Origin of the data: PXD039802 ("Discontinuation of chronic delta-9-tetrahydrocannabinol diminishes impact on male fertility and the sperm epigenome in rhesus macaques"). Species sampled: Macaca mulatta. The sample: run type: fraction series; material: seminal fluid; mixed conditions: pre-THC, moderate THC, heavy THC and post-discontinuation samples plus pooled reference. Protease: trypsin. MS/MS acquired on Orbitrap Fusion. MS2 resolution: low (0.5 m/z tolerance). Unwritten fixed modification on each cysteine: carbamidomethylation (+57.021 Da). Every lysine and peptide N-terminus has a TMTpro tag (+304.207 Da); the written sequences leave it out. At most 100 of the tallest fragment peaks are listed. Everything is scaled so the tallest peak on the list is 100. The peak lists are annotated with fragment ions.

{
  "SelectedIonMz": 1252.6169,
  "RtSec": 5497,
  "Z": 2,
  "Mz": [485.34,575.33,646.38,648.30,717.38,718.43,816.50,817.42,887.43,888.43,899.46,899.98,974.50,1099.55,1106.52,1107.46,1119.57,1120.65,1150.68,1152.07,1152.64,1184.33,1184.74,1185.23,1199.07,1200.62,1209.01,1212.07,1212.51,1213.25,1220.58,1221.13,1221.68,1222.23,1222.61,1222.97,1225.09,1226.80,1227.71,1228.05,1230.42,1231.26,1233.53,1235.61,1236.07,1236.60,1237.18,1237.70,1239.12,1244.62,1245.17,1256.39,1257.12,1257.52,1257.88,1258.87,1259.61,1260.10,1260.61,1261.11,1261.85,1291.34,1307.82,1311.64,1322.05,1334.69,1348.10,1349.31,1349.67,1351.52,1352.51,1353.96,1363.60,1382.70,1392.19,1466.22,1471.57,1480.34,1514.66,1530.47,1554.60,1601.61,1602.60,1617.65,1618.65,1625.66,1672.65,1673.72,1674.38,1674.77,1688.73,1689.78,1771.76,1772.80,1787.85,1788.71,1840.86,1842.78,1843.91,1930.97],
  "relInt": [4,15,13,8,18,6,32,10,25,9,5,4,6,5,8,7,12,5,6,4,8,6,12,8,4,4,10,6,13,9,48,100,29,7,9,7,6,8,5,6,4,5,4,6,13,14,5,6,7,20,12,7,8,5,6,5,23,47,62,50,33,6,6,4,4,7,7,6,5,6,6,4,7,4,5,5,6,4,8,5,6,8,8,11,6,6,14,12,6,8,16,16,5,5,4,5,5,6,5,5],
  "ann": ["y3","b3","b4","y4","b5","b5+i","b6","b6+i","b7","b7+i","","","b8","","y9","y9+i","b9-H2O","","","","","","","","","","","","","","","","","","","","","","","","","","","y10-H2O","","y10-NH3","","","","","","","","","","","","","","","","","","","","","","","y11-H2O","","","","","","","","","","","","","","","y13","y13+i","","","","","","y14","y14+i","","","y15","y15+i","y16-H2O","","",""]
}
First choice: AAQAAVASYNM[+15.9949]GSNSLYYFR
Match confidence: 90%
Backbone bonds with an ion: 9 of 19 | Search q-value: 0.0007 | Precursor neutral mass: 2503.219 Da | Stretches of unproven order: A1-Q3, Y9-M11, G12-L16, Y18-R20